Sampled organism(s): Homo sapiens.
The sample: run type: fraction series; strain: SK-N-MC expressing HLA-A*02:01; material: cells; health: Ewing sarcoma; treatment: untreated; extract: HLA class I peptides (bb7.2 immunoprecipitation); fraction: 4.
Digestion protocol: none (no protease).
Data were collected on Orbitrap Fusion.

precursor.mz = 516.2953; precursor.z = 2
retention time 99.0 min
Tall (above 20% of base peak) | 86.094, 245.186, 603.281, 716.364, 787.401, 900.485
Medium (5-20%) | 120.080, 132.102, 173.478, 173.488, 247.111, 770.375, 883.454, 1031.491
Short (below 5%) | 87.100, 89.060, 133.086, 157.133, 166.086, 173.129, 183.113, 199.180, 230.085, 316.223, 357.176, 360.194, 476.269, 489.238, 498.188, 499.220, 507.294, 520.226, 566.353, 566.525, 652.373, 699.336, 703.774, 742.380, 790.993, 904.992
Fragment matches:
ion	m/z
y1	132.102
b2-CH4SO	183.113
y2	245.186
b2	247.111
y3	316.223
int. LEN	357.176
b3	360.194
b4	489.238
precursor-H2O++	507.294
b5	603.281
b6-NH3	699.336
b6	716.364
b7-NH3	770.375
b7	787.401
b8-NH3	883.454
b8	900.485
Call: VM[Oxidation]LENLALL (tentative, 50%) / VM[Oxidation]LENLALI (tentative, 50%)
Mass alone cannot separate the I and L versions.
Measured neutral mass: 1030.576 Da